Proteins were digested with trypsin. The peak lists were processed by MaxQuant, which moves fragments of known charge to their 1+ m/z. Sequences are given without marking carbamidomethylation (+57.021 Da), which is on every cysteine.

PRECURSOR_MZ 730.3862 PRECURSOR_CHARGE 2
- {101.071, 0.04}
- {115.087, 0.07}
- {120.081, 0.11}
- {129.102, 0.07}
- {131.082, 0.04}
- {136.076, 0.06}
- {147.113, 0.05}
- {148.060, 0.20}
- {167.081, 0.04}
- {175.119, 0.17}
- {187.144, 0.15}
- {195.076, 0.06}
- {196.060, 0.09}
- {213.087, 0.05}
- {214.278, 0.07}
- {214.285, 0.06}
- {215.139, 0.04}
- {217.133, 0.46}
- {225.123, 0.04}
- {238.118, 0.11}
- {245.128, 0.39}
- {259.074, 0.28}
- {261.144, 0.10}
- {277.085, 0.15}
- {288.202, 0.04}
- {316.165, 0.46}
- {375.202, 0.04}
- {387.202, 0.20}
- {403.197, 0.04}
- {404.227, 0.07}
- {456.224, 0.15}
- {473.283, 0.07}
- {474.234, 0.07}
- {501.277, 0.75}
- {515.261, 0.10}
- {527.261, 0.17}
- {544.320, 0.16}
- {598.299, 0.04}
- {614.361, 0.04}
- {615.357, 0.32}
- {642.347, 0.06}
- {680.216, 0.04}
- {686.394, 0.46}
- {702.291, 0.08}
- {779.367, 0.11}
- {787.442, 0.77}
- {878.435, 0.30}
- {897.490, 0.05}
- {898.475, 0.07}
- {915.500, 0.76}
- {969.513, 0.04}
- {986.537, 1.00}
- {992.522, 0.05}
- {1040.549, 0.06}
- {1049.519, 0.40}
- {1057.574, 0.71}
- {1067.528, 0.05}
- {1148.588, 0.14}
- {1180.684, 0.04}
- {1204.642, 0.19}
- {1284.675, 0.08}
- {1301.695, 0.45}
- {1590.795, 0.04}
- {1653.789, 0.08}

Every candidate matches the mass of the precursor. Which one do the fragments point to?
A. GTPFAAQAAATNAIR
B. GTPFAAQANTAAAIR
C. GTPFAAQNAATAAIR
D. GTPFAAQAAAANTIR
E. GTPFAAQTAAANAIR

E fits best.

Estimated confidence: 0.99
Labelled peaks: 175.119 = y1 | 288.202 = y2 | 473.283 = y4 | 544.320 = y5 | 615.357 = y6 | 686.394 = y7 | 787.442 = y8 | 915.500 = y9 | 986.537 = y10 | 1057.574 = y11 | 1204.642 = y12 | 1301.695 = y13 | 403.197 = b4 | 474.234 = b5 | 897.490 = y9-H2O | 898.475 = y9-NH3 | 969.513 = y10-NH3 | 1040.549 = y11-NH3 | 1284.675 = y13-NH3 | 642.347 = y13-H2O 2+ | 238.118 = b3-H2O | 456.224 = b5-H2O | 527.261 = b6-H2O | 131.082 = a2 | 375.202 = a4 | 217.133 = int(PF-CO) | 245.128 = int(PF) | 316.165 = int(PFA) | 387.202 = int(PFAA) | 515.261 = int(PFAAQ) | 101.071 = immonium Q | 120.081 = immonium F